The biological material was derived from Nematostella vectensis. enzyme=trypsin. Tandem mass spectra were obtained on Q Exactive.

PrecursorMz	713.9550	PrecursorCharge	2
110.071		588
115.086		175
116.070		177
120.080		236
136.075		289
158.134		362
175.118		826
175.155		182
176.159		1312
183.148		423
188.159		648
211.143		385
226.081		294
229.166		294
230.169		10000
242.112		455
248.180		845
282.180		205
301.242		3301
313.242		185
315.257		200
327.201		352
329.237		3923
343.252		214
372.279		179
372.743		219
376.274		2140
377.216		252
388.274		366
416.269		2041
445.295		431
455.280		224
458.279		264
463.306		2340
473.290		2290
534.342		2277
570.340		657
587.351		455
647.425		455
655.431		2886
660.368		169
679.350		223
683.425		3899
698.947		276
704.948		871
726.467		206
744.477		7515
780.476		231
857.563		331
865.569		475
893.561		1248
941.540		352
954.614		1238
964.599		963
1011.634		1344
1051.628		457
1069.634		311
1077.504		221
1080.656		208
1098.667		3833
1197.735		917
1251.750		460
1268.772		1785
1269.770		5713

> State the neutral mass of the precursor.
The m/z less the proton mass (1.00728), all multiplied by 2, is 1425.895 Da.

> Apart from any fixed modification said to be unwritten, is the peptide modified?
Yes. To be listed: a TMT 6/10/11-plex tag on the N-terminus and a TMT 6/10/11-plex tag on K10.

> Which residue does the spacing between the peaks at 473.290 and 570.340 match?
The step is 97.050; proline (P) has residue mass 97.053 and matches it.

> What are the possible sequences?
(tmt)-VSGPLPLASK(tmt)
How sure: almost certain, 99%

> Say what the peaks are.
whole tag = 230.169 | y5 = 744.477 | b1 = 329.237 | b5 = 683.425 | y9 = 1098.667 | a1 = 301.242 | a5 = 655.431 | y2 = 463.306 | b3 = 473.290 | y3 = 534.342 | y1 = 376.274 | b2 = 416.269 | y8 = 1011.634 | b7 = 893.561 | y7 = 954.614 | b8 = 964.599 | prec-H2O 2+ = 704.948 | b4 = 570.340 | a7 = 865.569 | b9 = 1051.628 | y4 = 647.425 | internal-SGP = 242.112 | a3 = 445.295 | internal-PL-CO = 183.148 | internal-PL = 211.143 | a2 = 388.274 | y6 = 857.563 | b6 = 780.476 | b3-H2O = 455.280 | y5 2+ = 372.743 | y9-H2O = 1080.656 | y5-H2O = 726.467 | internal-PLA = 282.180

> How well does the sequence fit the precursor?
Error -0.5 ppm vs. calculated m/z 713.9553.

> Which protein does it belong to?
Autophagy-related protein 27 (NEMVEDRAFT_v1g246640, A7SPR6), residues 133 to 142.

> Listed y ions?
y1, y2, y3, y4, y5, y6, y7, y8 and y9.